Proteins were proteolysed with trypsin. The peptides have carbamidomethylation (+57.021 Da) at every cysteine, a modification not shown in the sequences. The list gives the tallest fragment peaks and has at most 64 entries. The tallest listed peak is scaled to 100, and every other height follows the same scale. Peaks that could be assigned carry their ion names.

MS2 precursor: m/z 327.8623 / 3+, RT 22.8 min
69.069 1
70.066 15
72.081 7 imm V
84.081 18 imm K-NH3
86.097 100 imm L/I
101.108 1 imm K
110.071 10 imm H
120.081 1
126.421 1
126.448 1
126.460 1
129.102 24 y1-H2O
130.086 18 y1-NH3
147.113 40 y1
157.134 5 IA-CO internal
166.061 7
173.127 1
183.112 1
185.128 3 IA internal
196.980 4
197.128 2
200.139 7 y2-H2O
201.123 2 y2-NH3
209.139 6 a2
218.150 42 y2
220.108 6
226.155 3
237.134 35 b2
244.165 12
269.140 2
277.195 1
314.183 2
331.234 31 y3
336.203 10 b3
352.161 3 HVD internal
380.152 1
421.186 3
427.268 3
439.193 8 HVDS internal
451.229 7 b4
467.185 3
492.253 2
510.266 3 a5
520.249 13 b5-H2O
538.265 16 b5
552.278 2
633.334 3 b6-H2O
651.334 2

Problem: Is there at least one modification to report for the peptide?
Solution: No reportable modification.

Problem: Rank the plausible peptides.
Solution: VHVDSLIAK - 0.99

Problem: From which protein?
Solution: Ketoreductase domain-containing protein (SMACR_05850, A0A8S8ZFX9), residues 48 to 56.

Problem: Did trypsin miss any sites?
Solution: Missed cleavages: none.

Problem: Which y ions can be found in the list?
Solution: y1, y2 and y3.

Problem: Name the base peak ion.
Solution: At m/z 86.097: imm L/I, corresponding to the immonium ion of leucine or isoleucine.